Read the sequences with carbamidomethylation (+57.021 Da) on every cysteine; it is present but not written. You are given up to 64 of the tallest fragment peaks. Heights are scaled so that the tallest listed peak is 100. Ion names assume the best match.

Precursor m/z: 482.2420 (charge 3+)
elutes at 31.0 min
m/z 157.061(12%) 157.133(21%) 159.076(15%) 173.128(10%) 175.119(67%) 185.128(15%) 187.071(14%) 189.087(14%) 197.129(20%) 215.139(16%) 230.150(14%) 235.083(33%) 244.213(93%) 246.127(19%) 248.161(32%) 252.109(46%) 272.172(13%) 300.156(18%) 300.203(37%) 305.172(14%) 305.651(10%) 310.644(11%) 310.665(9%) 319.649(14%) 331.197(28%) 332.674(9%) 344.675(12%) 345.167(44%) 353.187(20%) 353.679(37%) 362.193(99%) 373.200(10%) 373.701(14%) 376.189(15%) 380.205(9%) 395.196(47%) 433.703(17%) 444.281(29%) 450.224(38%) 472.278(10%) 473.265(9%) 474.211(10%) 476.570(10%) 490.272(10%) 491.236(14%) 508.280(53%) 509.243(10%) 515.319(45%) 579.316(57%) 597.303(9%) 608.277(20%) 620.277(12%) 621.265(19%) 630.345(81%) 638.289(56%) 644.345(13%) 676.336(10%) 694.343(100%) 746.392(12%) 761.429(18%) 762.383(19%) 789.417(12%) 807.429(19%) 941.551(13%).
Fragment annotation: 157.133 -> internal-AL-CO | 159.076 -> internal-DA-CO | 185.128 -> internal-AL | 187.071 -> internal-DA | 230.150 -> y2-H2O | 235.083 -> b2-NH3 | 246.127 -> y4-NH3++ | 248.161 -> y2 | 252.109 -> b2 | 300.156 -> internal-IDA | 310.644 -> b5-H2O++ | 319.649 -> b5++ | 331.197 -> y3-CH4SO | 362.193 -> b3-H2O | 376.189 -> b6++ | 380.205 -> b3 | 395.196 -> y3 | 433.703 -> b7++ | 444.281 -> y4-CH4SO | 476.570 -> p-NH3+++ | 490.272 -> y4-H2O | 491.236 -> b4-H2O | 508.280 -> y4 | 509.243 -> b4 | 515.319 -> y5-CH4SO | 579.316 -> y5 | 597.303 -> y10++ | 620.277 -> b5-H2O | 621.265 -> b5-NH3 | 630.345 -> y6-CH4SO | 638.289 -> b5 | 676.336 -> y6-H2O | 694.343 -> y6 | 789.417 -> y7-H2O | 807.429 -> y7
Rank 1: NHKEEIDALM[+15.9949]TK
Assignment confidence: secure, 99%
Next best: n/a
Theoretical neutral mass: 1443.7028 Da
Intensity explained: 62%
Cleavages seen: 9 of 11
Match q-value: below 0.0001
Protein's organism: Entamoeba histolytica
Neutral mass: 1443.704 Da

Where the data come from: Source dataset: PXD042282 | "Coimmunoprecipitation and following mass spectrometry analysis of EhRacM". The sample analysed here came from Entamoeba histolytica HM-1:IMSS. Recorded for this sample: strain: HM-1:IMSS; material: trophozoites; genotype: HA-EhRacM overexpression; treatment: DSP crosslinking; medium: BIS medium; extract: anti-HA co-immunoprecipitation eluate. The digestion used trypsin. The experiment used Orbitrap Fusion Lumos as its mass spectrometer.